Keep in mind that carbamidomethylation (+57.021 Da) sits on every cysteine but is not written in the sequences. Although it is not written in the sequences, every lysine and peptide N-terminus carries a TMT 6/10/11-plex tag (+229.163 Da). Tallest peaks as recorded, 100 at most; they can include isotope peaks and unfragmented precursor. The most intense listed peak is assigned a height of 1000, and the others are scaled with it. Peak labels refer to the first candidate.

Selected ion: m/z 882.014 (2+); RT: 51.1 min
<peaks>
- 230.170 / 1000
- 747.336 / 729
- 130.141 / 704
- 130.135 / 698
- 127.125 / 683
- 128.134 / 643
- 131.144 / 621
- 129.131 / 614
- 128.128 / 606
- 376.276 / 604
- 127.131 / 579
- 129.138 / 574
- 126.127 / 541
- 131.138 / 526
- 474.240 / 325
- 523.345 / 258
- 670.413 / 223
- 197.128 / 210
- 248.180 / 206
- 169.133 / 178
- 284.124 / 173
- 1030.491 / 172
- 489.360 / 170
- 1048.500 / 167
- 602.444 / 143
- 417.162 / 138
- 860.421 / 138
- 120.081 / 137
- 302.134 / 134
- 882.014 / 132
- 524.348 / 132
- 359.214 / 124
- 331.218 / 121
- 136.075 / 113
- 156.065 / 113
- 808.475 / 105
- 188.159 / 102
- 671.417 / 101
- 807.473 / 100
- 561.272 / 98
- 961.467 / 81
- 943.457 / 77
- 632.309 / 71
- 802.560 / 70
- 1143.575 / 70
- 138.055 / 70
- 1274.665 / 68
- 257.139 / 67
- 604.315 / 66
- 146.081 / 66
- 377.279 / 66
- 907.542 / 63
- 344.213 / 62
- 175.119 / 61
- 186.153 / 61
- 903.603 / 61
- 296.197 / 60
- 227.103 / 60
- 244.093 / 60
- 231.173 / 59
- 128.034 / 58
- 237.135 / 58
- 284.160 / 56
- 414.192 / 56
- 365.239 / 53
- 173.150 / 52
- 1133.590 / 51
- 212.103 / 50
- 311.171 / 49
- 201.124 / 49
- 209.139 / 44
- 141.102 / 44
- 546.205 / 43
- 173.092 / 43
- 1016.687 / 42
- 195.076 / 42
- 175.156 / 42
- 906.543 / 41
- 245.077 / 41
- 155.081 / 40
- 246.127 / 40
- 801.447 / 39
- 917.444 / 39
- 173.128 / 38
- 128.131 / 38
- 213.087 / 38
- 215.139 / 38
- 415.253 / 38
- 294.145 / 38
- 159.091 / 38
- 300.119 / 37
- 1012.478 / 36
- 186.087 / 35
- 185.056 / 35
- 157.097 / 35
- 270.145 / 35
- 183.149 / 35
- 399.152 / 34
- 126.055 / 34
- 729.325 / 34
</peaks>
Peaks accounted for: 376.276 [y1], 489.360 [y2], 602.444 [y3], 802.560 [y5], 903.603 [y6], 1016.687 [y7], 359.214 [b1], 474.240 [b2], 561.272 [b3], 632.309 [b4], 747.336 [b5], 860.421 [b6], 961.467 [b7], 1048.500 [b8], 1274.665 [b10], 729.325 [b5-H2O], 943.457 [b7-H2O], 1030.491 [b8-H2O], 1143.575 [b9-H2O], 331.218 [a1], 604.315 [a4], 882.014 [p^2], 415.253 [internal ITSI], 230.170 [cleaved tag], 126.127 [reporter ion], 127.125 [reporter ion], 127.131 [reporter ion], 128.128 [reporter ion], 128.131 [reporter ion], 128.134 [reporter ion], 129.131 [reporter ion], 129.138 [reporter ion], 130.135 [reporter ion], 130.141 [reporter ion], 131.138 [reporter ion], 131.144 [reporter ion], 231.173 [cleaved tag+i], 377.279 [y1+i]
Best candidate: EDSADITSILLK, confident
Formula: C72[13C]8H137N15[15N]2O26; Intensity explained: 72%; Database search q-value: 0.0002; Measured neutral mass: 1762.013 Da

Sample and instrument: Origin (species): Rattus norvegicus. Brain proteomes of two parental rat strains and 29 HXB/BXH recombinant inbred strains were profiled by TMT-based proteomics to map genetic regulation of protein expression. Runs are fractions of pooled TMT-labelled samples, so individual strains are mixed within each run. The sample: material: whole brain. The sample was digested using trypsin. Instrument used: Orbitrap Fusion. Fragmentation used: HCD.